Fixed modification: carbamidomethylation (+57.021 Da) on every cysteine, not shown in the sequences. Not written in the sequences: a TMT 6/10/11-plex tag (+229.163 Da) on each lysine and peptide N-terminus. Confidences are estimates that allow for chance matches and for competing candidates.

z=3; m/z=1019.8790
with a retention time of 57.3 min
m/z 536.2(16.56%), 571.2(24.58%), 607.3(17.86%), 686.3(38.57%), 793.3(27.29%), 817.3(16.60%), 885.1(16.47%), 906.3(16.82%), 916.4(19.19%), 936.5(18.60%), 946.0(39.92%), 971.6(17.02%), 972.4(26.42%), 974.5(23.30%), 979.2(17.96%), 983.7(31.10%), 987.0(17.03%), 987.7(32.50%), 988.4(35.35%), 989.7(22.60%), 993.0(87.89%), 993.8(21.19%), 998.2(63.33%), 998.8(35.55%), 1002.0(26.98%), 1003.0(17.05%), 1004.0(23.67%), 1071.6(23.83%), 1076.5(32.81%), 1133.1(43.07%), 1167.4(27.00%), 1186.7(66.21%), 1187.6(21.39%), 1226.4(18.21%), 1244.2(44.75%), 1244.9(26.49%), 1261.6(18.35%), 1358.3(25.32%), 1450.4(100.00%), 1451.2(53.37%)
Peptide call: LIDDMVAQAMKSEGGFIWACK
Probability: 99%
Close rivals: n/a
Modifications: only the fixed ones
Elemental formula: C128[13C]12H224N29[15N]3O37S3
Precursor mass error: +1.5 ppm
Backbone bonds with an ion: 13 of 20
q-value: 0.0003
Source protein: Isocitrate dehydrogenase [NADP] cytoplasmic (IDH1, O75874)
Protein positions: 250-270
Organism: Homo sapiens
Precursor neutral mass: 3056.615 Da
Order taken from the database: I2-D3, A7-Q8, M10-E13, G15-F16, C20-K21
Matched peaks:
ion	m/z
y2	536.2
y3	607.3
y4	793.3
y5	906.3
y8	1167.4
y12²⁺	936.5
y13²⁺	972.4
y15²⁺	1071.6
y18²⁺	1244.2
y20²⁺	1358.3
b3	571.2
b4	686.3
b5	817.3
b6	916.4
b13²⁺	946.0
b14²⁺	974.5
b16²⁺	1076.5
b17²⁺	1133.1
b18²⁺	1226.4
b19²⁺	1261.6
y17²⁺ or b9	1186.7

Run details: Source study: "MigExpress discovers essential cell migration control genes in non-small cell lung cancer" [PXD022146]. The sample material stems from Homo sapiens. Sample conditions: material: cultured cells (cell lysate); medium: RPMI with 10% FBS. Digestion: trypsin. These are CID spectra acquired on Orbitrap Fusion Lumos. Low-resolution MS/MS; allow 0.5 m/z on fragment masses.